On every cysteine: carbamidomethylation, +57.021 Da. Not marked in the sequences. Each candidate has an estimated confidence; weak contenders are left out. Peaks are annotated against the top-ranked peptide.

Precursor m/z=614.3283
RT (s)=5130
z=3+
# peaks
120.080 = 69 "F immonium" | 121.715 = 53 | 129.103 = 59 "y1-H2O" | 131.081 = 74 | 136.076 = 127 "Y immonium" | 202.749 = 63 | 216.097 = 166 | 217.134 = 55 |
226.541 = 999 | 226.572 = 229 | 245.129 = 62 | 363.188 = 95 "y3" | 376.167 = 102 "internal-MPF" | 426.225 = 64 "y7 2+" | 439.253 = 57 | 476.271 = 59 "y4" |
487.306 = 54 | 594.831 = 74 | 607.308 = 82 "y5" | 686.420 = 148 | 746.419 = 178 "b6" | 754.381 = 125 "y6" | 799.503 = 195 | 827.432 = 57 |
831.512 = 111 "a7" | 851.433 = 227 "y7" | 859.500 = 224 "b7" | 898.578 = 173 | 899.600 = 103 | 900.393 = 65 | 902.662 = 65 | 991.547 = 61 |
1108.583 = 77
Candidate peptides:
1) ALREIYLMPFMISEK (secure, 99%)
Modified residues: none
Calculated mass: 1839.9627 Da
Intensity explained: 35%
Source protein: beta-glucosidase (FOMPIDRAFT_80649, S8DU32)
Position in protein: 174-188

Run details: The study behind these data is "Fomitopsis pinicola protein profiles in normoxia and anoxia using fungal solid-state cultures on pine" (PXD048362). Taxon: Fomitopsis pinicola. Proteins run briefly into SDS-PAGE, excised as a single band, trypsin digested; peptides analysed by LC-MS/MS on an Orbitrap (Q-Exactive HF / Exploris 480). Enzyme: trypsin. Data were collected on Orbitrap Exploris 480.